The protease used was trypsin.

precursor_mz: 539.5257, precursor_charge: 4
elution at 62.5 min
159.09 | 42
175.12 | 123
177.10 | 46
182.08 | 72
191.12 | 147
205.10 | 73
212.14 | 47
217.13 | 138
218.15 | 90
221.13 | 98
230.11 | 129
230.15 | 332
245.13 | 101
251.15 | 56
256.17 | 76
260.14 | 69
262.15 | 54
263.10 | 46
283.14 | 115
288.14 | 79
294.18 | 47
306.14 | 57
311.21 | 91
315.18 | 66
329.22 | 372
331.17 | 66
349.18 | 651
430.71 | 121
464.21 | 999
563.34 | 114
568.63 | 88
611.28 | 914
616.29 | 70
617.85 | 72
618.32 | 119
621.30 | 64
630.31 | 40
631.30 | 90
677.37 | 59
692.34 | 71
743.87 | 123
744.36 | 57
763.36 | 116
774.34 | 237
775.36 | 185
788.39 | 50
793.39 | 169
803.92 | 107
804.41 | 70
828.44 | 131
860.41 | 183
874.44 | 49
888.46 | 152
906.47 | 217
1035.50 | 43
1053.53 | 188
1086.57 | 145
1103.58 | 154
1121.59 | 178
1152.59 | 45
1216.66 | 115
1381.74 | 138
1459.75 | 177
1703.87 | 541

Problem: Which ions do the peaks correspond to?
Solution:
mz,ion
175.12,y1
262.15,y2
349.18,y3
464.21,y4
611.28,y5
306.14,y5++
774.34,y6
230.15,b2
329.22,b3
1121.59,b11
617.85,b12++
1381.74,b13
245.13,y2-NH3
331.17,y3-H2O
212.14,b2-H2O
311.21,b3-H2O
1103.58,b11-H2O
1216.66,b12-H2O
251.15,internal LH
263.10,internal FD
621.30,internal PSDALH

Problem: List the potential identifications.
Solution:
#1 TKVPSDALHATLFYFDSSR | 99%

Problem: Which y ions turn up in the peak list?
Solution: y1, y2, y3, y4, y5 and y6.

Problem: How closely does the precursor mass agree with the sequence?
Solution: The error is -0.4 ppm, given a calculated m/z of 539.5259.

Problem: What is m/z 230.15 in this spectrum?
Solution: Identity of m/z 230.15: b2 - the first 2 residues (TK), charge 1+.